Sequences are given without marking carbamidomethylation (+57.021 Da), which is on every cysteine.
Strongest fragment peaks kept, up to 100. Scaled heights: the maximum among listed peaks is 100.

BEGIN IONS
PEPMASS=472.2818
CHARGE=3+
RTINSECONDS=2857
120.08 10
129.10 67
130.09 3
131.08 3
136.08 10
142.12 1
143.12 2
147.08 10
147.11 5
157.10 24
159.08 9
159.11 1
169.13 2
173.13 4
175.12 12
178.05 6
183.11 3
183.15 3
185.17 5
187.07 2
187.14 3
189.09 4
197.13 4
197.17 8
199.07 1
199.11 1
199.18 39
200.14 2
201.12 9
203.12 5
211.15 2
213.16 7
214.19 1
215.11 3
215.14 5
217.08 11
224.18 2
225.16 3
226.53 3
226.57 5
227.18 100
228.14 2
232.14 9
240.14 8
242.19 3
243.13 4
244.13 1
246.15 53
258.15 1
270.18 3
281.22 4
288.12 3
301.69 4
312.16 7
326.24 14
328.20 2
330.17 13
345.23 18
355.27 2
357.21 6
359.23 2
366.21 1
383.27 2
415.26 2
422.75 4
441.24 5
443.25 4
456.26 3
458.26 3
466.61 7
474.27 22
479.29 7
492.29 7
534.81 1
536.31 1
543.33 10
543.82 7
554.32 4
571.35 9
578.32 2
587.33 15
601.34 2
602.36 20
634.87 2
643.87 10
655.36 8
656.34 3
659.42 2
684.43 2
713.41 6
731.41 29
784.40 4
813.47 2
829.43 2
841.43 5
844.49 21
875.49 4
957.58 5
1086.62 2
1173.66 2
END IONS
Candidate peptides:
1) KLSEIIEKEIGR [0.99]
Error: +3.1 ppm | Share of listed intensity explained: 33% | From protein: Endoribonuclease YbeY (ybeY, H9UCG0) | Location: 24-35 | Organism: Fervidobacterium pennivorans | Measured neutral mass: 1413.824 Da | Residues whose order the peaks leave open: none
Fragment ions: [(175.12, "y1"), (232.14, "y2"), (345.23, "y3"), (474.27, "y4"), (602.36, "y5"), (301.69, "y5^2"), (731.41, "y6"), (366.21, "y6^2"), (844.49, "y7"), (422.75, "y7^2"), (957.58, "y8"), (479.29, "y8^2"), (1086.62, "y9"), (543.82, "y9^2"), (1173.66, "y10"), (587.33, "y10^2"), (643.87, "y11^2"), (242.19, "b2"), (458.26, "b4"), (571.35, "b5"), (684.43, "b6"), (813.47, "b7"), (215.11, "y2-NH3"), (328.20, "y3-NH3"), (456.26, "y4-H2O"), (534.81, "y9-H2O^2"), (578.32, "y10-H2O^2"), (634.87, "y11-H2O^2"), (224.18, "b2-H2O"), (225.16, "b2-NH3"), (441.24, "b4-NH3"), (554.32, "b5-NH3"), (214.19, "a2"), (466.61, "precursor-NH3^3"), (312.16, "internal LSE-H2O"), (330.17, "internal LSE"), (443.25, "internal LSEI")]

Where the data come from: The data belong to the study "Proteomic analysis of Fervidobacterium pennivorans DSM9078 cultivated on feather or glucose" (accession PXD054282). Organism(s): Fervidobacterium pennivorans DSM 9078. Peptides were produced with trypsin as the protease. MS used: Orbitrap Exploris 480.